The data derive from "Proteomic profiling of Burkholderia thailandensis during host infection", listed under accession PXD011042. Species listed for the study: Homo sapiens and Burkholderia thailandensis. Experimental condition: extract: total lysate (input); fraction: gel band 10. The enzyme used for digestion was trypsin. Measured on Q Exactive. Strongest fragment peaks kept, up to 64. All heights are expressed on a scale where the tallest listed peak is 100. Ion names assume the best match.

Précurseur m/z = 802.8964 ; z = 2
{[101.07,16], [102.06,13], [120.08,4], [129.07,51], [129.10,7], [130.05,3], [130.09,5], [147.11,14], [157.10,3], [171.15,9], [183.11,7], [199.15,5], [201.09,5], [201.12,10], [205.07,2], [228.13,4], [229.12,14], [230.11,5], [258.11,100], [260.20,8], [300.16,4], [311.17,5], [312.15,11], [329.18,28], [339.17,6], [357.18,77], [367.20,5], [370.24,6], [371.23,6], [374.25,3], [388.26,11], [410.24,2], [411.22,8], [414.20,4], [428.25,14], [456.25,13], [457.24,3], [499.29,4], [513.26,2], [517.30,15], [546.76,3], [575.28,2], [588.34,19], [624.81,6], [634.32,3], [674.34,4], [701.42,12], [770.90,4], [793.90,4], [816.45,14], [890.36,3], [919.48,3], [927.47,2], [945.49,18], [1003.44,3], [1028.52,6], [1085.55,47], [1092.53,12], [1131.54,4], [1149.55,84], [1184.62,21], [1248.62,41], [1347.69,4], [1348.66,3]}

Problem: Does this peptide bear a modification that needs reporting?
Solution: Yes, report oxidation on M7.

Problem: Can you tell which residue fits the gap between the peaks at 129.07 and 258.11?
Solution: For a gap of 129.04, the match is glutamate (E), with residue mass 129.04.

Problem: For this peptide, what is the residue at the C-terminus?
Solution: K = lysine.

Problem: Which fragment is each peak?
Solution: y1 +K 147.11, y2 +I 260.20, y3 +Q 388.26, y4 +E 517.30, y5 +A 588.34, y6 +L 701.42, y7 +D 816.45, y8 +E 945.49, y9 +M(ox) 1092.53, y9²⁺ 546.76, y10 +G 1149.55, y10²⁺ 575.28, y11 +V 1248.62, y11²⁺ 624.81, y12 +V 1347.69, y12²⁺ 674.34, b2 +GA 129.07, b3 +E 258.11, b4 +V 357.18, b5 +V 456.25, b6 +G 513.26, y1-H2O 129.10, y1-NH3 130.09, y3-H2O 370.24, y3-NH3 371.23, y4-H2O 499.29, y8-H2O 927.47, y9-CH4SO 1028.52, y10-CH4SO 1085.55, y10-H2O 1131.54, y11-CH4SO 1184.62, b4-H2O 339.17, a2 101.07, a3 230.11, a4 329.18, a5 428.25, parent-CH4SO²⁺ 770.90, internal-VG 157.10, internal-VV-CO 171.15, internal-VV 199.15, internal-AE 201.09, internal-EV-CO 201.12, internal-GM(ox) 205.07, internal-EV 229.12, internal-AEV 300.16, imm E 102.06

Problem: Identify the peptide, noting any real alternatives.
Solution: GAEVVGM(ox)EDLAEQIK
P(correct): 99%

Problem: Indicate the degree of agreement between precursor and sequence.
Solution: Theoretical m/z = 802.8954, thus error = +1.2 ppm.

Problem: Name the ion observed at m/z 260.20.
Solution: The annotation at m/z 260.20 is y2, which stands for the last 2 residues (IK), charge 1+.

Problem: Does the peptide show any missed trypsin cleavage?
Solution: There are none.